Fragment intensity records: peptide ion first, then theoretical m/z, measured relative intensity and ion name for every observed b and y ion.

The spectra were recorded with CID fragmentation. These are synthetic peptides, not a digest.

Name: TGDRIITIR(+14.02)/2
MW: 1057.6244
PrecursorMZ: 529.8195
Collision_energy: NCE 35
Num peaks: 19
189.135 27 y1
215.606 4 b4++
272.148 1 b5++
274.103 3 b3
302.219 9 y2
328.690 2 b6++
379.214 2 b7++
393.271 100 y6++
403.266 16 y3
430.204 12 b4
435.756 1 b8++
450.785 38 y7++
479.296 7 y8++
516.350 32 y4
543.289 3 b5
629.434 38 y5
656.373 11 b6
757.420 14 b7
870.504 36 b8

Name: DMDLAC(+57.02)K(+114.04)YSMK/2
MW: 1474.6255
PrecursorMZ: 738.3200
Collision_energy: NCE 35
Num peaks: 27
247.075 10 b2
278.153 6 y2
362.102 49 b3
365.185 22 y3
385.697 2 y5++
465.712 5 y6++
474.699 4 b7++
475.186 12 b4
501.231 12 y7++
528.249 34 y4
546.223 23 b5
556.231 2 b8++
557.773 31 y8++
599.747 5 b9++
615.286 48 y9++
665.267 3 b10++
680.807 82 y10++
706.253 30 b6
770.387 28 y5
930.417 100 y6
948.391 9 b7
1001.454 90 y7
1111.455 18 b8
1114.538 17 y8
1198.487 7 b9
1229.565 13 y9
1329.527 10 b10

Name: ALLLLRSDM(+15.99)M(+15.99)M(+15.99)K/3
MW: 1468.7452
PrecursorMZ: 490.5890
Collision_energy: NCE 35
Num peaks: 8
185.128 8 b2
298.213 5 b3
411.297 3 b4
473.693 3 y7++
530.235 17 y8++
586.777 30 y9++
588.219 4 y4
643.319 100 y10++

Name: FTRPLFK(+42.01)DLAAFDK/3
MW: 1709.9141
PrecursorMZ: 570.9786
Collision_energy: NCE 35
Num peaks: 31
249.123 4 b2
262.140 5 y2
308.184 1 b5++
332.687 1 y6++
381.719 25 b6++
405.224 6 b3
409.208 12 y3
466.771 100 b7++
475.253 25 y8++
480.245 27 y4
502.277 1 b4
524.285 28 b8++
548.787 13 y9++
551.282 60 y5
580.827 34 b9++
605.329 1 y10++
615.361 10 b5
616.345 31 b10++
651.864 13 b11++
653.856 7 y11++
664.366 22 y6
725.398 10 b12++
731.906 30 y12++
762.430 14 b6
779.393 77 y7
782.430 19 y13++
782.912 3 b13++
932.535 4 b7
949.499 8 y8
1047.562 6 b8
1096.567 1 y9

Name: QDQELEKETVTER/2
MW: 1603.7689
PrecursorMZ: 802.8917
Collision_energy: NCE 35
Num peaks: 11
405.209 15 y3
504.278 8 y4
605.325 38 y5
681.349 100 y11++
734.368 38 y6
738.862 15 y12++
862.463 62 y7
991.505 46 y8
1104.589 23 y9
1233.632 8 y10
1430.665 8 b12

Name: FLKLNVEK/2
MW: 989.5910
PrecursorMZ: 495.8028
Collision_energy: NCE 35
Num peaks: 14
147.113 3 y1
261.160 16 b2
276.155 8 y2
365.727 6 y6++
375.224 12 y3
389.255 2 b3
422.750 12 b7++
489.267 6 y4
602.351 1 y5
616.382 9 b5
715.450 15 b6
730.446 100 y6
843.530 6 y7
844.493 17 b7

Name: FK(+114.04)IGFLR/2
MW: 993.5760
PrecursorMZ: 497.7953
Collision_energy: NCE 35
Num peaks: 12
175.119 4 y1
288.203 6 y2
390.214 33 b2
424.261 13 y6++
435.271 5 y3
492.293 37 y4
503.298 6 b3
560.319 3 b4
605.377 100 y5
707.388 4 b5
820.472 5 b6
847.515 1 y6

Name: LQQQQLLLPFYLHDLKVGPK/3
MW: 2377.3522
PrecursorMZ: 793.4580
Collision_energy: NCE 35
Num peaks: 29
242.150 5 b2
370.208 4 b3
400.255 1 y4
447.264 1 y8++
498.267 3 b4
585.338 2 y10++
626.326 4 b5
641.434 2 y6
658.872 2 y11++
707.398 62 y12++
739.410 6 b6
756.461 7 y7
763.940 36 y13++
811.956 1 b13++
820.482 37 y14++
852.494 5 b7
869.470 4 b14++
877.024 35 y15++
893.520 4 y8
941.053 31 y16++
965.578 6 b8
1005.083 33 y17++
1006.604 16 y9
1062.631 5 b9
1068.104 1 b18++
1069.112 100 y18++
1116.631 5 b19++
1413.789 4 y12
1526.873 1 y13

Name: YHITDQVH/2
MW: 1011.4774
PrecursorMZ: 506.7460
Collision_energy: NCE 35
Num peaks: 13
156.077 10 y1
255.145 3 y2
301.130 95 b2
383.204 5 y3
414.214 37 b3
425.214 40 y7++
498.231 23 y4
515.261 1 b4
599.278 45 y5
630.288 8 b5
712.362 100 y6
758.347 3 b6
857.415 22 b7

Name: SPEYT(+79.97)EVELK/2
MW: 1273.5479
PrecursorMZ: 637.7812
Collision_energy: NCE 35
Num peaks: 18
185.092 5 b2
260.197 37 y2
314.135 24 b3
389.239 25 y3
399.686 2 y6++
477.198 11 b4
481.218 1 y7++
488.308 37 y4
545.739 31 y8++
594.265 100 y9++
617.350 33 y5
787.255 7 b6
798.365 27 y6
886.323 10 b7
961.428 35 y7
1015.366 23 b8
1090.470 7 y8
1128.450 11 b9

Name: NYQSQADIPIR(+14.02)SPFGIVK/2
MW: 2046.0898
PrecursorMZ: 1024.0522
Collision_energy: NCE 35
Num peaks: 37
406.172 8 b3
416.287 4 y4
493.204 4 b4
563.355 1 y5
564.350 3 y10++
621.263 10 b5
660.408 9 y6
678.406 1 y12++
692.300 5 b6
694.352 1 b12++
713.924 2 y13++
742.878 1 b13++
747.440 8 y7
777.954 2 y14++
807.327 19 b7
816.412 1 b14++
821.470 13 y15++
844.923 7 b15++
885.499 17 y16++
901.465 11 b16++
917.557 12 y8
920.411 11 b8
950.999 12 b17++
967.031 4 y17++
1127.693 100 y10
1130.548 2 b10
1240.778 78 y11
1300.664 10 b11
1355.805 19 y12
1387.696 9 b12
1426.842 16 y13
1554.900 3 y14
1631.818 5 b14
1641.932 6 y15
1688.839 2 b15
1801.923 8 b16
1900.992 2 b17